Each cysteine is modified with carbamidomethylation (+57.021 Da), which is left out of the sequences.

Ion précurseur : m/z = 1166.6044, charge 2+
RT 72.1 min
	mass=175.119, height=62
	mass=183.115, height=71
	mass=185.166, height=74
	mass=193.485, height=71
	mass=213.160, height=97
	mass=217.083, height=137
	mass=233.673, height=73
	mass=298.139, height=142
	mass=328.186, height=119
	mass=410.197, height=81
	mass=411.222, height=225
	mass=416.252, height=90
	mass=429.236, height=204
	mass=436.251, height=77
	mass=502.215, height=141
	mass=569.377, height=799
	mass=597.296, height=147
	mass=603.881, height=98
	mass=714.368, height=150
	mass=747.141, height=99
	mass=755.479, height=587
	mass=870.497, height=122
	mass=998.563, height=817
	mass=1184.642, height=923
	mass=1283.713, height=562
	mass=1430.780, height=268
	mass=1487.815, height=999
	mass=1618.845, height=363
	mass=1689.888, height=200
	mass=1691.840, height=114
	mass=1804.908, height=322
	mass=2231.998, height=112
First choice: IVDTVDAMGFVWGADSVPLLAR
Chance of being right: 0.99
PTMs: none
Monoisotopic mass: 2331.1933 Da
Mass error: +0.4 ppm
Matched intensity: 83%
Cleavages seen: 14 of 21
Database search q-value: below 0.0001
Species: Gibberella zeae
Observed mass: 2331.194 Da
Stretches of unproven order: I1-V2, G13-D15, S16-V17, P18-A21
Fragment annotation: 175.119 is y1; 569.377 is y5; 755.479 is y7; 998.563 is y10; 1184.642 is y11; 1283.713 is y12; 1430.780 is y13; 1487.815 is y14; 1618.845 is y15; 1689.888 is y16; 1804.908 is y17; 213.160 is b2; 328.186 is b3; 429.236 is b4; 714.368 is b7; 411.222 is b4-H2O; 185.166 is a2; 217.083 is DT internal

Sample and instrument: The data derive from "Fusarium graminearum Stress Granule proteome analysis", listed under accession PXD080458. The biological source of the sample is Fusarium graminearum. Experimental condition: extract: stress granule-enriched fraction. Digest: trypsin. The mass spectrometer used for acquisition was Q Exactive.